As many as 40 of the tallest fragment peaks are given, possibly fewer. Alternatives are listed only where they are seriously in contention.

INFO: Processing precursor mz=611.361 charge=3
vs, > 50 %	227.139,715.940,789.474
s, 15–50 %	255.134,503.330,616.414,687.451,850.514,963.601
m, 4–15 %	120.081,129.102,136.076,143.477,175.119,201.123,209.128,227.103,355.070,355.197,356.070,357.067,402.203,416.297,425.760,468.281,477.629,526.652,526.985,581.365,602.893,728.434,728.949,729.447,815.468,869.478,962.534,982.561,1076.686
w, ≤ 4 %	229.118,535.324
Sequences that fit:
  (+26)-DIFPEKLIYALSIKR	85%
Matched intensity: 87%; From protein: Condensin complex subunit dpy-26 (dpy-26, G5EGE9); Protein's organism: Caenorhabditis elegans
Annotated peaks:
120.081 → imm(F)
136.076 → imm(Y)
175.119 → y1
201.123 → int. LS
227.103 → int. PE
227.139 → a2
255.134 → b2
355.197 → int. PEK
402.203 → b3
416.297 → y3
425.760 → y7^2+
468.281 → int. PEKL
477.629 → y12^3+
503.330 → y4
526.652 → y13^3+
526.985 → y13^3+ isotope
581.365 → int. PEKLI
602.893 → y10^2+
616.414 → y5
687.451 → y6
715.940 → y12^2+
789.474 → y13^2+
850.514 → y7
869.478 → b7
963.601 → y8
982.561 → b8
1076.686 → y9

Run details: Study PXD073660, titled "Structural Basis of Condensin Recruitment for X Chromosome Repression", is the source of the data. Material from Caenorhabditis elegans was analysed. Proteolysis was carried out with trypsin. The peptides were measured on Orbitrap Ascend.